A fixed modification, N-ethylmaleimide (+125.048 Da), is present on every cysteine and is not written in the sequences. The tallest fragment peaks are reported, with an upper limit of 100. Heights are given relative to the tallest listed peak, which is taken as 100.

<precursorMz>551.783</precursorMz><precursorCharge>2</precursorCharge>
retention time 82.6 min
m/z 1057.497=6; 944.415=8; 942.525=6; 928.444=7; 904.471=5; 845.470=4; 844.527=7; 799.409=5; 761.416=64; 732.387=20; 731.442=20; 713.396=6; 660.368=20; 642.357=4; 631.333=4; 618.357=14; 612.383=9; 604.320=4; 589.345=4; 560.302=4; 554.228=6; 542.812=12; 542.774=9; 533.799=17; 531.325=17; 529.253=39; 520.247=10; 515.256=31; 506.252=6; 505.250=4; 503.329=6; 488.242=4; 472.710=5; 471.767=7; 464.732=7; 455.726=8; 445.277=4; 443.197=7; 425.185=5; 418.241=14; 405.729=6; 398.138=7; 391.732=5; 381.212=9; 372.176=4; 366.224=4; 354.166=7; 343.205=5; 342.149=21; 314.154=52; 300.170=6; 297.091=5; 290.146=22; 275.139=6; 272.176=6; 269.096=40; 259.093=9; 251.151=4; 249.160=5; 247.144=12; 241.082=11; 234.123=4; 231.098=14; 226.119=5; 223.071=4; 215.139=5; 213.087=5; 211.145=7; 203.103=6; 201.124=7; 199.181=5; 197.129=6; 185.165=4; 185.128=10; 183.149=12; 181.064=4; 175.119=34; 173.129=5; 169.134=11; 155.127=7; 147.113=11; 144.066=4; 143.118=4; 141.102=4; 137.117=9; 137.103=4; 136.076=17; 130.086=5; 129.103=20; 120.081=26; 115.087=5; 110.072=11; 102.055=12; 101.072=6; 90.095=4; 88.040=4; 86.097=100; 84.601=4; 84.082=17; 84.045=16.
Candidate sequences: {"CITELKDR": "99%"}
PTMs: only the fixed ones
Monoisotopic mass: 1101.5488 Da
Intensity explained: 40%
Bonds covered: 6 of 7
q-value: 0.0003
Protein match: GH11341p (Rpn5, Q9V3Z4)
Observed mass: 1101.551 Da
Peak annotations: 84.045 Imm-E-H2O, 84.082 Imm-K-NH3, 86.097 Imm-L/I, 88.040 Imm-D, 102.055 Imm-E, 175.119 y1, 290.146 y2, 314.154 a2, 342.149 b2, 381.212 y6 2+, 418.241 y3, 425.185 b3-H2O, 443.197 b3, 531.325 y4, 542.774 precursor-H2O 2+, 554.228 b4-H2O, 642.357 y5-H2O, 660.368 y5, 761.416 y6, 928.444 b7

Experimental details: Sample species: Drosophila melanogaster. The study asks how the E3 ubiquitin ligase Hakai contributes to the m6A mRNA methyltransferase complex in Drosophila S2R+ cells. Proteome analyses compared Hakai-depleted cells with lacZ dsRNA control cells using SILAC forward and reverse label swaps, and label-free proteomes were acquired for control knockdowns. Conditions of this sample: strain: S2R+; material: cells; silac mix: Hakai knockdown (heavy) vs lacZ control knockdown (light), forward. Proteins were cut into peptides with trypsin. Instrument: Q Exactive Plus (fragmentation by HCD).